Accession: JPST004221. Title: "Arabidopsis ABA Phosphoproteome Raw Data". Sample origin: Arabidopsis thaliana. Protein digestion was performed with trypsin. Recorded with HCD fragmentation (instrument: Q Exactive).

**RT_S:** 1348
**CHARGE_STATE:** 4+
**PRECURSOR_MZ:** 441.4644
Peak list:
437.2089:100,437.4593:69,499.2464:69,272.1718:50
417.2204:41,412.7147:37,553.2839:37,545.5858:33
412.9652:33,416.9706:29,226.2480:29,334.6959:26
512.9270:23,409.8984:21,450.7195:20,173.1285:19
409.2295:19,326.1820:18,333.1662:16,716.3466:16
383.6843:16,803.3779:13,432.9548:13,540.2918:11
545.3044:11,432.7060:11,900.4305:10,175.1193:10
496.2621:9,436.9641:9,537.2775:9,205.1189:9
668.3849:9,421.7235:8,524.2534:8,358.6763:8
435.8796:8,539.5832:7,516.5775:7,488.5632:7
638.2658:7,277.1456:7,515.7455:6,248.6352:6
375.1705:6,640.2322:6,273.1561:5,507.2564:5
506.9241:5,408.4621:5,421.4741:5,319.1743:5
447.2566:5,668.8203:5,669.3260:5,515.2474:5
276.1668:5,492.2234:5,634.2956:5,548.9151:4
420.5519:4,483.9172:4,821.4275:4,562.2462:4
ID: KS[+79.9663]LNRSPPSYGSHPR, probability 50%; alternatively KSLNRS[+79.9663]PPSYGSHPR, probability 50%
Neutral mass: 1761.828 Da
Annotated peaks for the first candidate:
175.12  y1
205.12  y3 2+
248.64  y4 2+
272.17  y2
277.15  y5 2+
333.17  y9 3+
334.70  b6-H3PO4 2+
358.68  y6 2+
375.17  b6-NH3 2+
383.68  b6 2+
409.23  y3
416.97  precursor-H3PO4 4+
417.22  precursor-H3PO4 4+ isotope
436.96  precursor-H2O 4+
437.21  precursor-NH3 4+
437.46  precursor-NH3 4+ isotope
450.72  y8 2+
496.26  y4
499.25  y9 2+
515.25  b9-H2O 2+
524.25  b9 2+
545.59  y14 3+
553.28  y5
634.30  b11 2+
668.38  b6-H3PO4
669.33  y12-NH3 2+
716.35  y6
803.38  y7
900.43  y8